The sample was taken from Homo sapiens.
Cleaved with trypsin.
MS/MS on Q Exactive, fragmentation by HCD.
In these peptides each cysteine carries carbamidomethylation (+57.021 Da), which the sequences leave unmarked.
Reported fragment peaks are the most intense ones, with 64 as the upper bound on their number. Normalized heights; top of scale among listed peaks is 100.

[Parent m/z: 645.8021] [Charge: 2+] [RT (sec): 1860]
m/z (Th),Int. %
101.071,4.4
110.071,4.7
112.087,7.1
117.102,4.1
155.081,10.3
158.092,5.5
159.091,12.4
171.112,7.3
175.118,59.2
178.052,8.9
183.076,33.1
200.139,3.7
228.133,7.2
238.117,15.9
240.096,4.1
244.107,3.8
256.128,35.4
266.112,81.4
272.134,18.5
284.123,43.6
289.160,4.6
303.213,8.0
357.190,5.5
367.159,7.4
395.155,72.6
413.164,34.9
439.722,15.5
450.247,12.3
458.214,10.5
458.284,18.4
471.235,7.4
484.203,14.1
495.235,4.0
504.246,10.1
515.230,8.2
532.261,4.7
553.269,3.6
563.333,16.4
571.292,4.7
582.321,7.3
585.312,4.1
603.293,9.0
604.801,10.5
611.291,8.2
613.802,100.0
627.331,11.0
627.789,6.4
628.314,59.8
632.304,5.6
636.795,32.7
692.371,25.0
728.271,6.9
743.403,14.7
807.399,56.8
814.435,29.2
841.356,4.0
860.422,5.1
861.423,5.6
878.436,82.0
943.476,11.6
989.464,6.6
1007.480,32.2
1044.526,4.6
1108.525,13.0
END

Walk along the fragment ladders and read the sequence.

Since the precursor at m/z 645.8021 has charge 2+, its neutral mass is 1289.590 Da.

y series from the C-terminal end, starting value H2O + H+ (19.018):
y1 175.118: +156.100 = R
y2 303.213: +128.095 = K
y3 450.247: +147.034 = M(+15.99)
y4 563.333: +113.086 = L/I
y5 692.371: +129.038 = E
y6 807.399: +115.028 = D
y7 878.436: +71.037 = A
y8 1007.480: +129.044 = E
y9 1108.525: +101.045 = T
What is left from the last y ion to MH+: 182.07 = an unassigned stretch

Beginning at a proton (1.007), read the b ions from the N-terminus:
b ion 183.076: +182.069 = an unassigned stretch
b ion 284.123: +101.047 = T
b ion 413.164: +129.041 = E
b ion 484.203: +71.039 = A
b ion 728.271: +244.068 = a gap that could be D + E
b ion 841.356: +113.085 = L/I
Mass difference, last b ion to MH+ minus H2O: 431.23 = an unassigned stretch

These singly charged ions give only part of the sequence: <gap 182.069>TEADELM[+15.9949]KR. L is written for L/I.

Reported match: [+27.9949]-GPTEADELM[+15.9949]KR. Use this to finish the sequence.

182.069 = [+27.9949]-GP (calculated 182.069)
The whole peptide comes to 1289.592 Da, against 1289.590 measured.

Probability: 0.90
Peak assignments: 175.12 is y1 +R, 303.21 is y2 +K, 450.25 is y3 +M[+15.9949], 563.33 is y4 +L, 692.37 is y5 +E, 807.40 is y6 +D, 878.44 is y7 +A, 439.72 is y7^2, 1007.48 is y8 +E, 504.25 is y8^2, 1108.53 is y9 +T, 603.29 is y10^2 +P, 183.08 is b2 +[+27.9949]-GP, 284.12 is b3 +T, 413.16 is b4 +E, 484.20 is b5 +A, 728.27 is b7 +DE, 841.36 is b8 +L, 158.09 is y1-17, 743.40 is y6-64, 814.44 is y7-64, 860.42 is y7-18, 943.48 is y8-64, 989.46 is y8-18, 495.24 is y8-18^2, 1044.53 is y9-64, 571.29 is y10-64^2, 266.11 is b3-18, 395.16 is b4-18, 155.08 is a2, 256.13 is a3, 613.80 is parent-64^2, 636.80 is parent-18^2, 112.09 is imm. R-17, 861.42 is y7-18 13C